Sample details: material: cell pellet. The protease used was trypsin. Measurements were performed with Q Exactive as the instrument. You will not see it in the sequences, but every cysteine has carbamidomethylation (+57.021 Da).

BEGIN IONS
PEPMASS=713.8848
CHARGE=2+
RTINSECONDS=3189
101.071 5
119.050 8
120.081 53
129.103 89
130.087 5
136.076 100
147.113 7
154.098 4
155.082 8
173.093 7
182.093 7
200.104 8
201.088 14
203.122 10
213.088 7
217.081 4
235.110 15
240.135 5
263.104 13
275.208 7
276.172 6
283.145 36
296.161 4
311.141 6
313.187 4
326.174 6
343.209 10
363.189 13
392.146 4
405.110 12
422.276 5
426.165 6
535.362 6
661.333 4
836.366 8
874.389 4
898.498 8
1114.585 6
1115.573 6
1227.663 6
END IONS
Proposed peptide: QALTDYAELFKK
Probability: 0.99
Formula: C66H103N15O20 | Theoretical neutral mass: 1425.7504 Da | Share of listed intensity explained: 69% | Bond coverage: 7 of 11 | From protein: Sugar ABC transporter substrate-binding protein (FUT82_05780, A0AAE6M7A2) | Measured neutral mass: 1425.755 Da
Labelled peaks: 147.113 (y(1)), 275.208 (y(2)), 422.276 (y(3)), 535.362 (y(4)), 898.498 (y(7)), 1114.585 (y(9)), 1227.663 (y(10)), 200.104 (b(2)), 313.187 (b(3)), 129.103 (y(1)-H2O), 130.087 (y(1)-NH3), 182.093 (b(2)-H2O), 296.161 (b(3)-NH3), 874.389 (b(8)-H2O), 101.071 (a(1)), 173.093 (internal AE-CO), 201.088 (internal AE), 217.081 (internal TD), 235.110 (internal YA), 276.172 (internal FK), 120.081 (F immonium), 136.076 (Y immonium)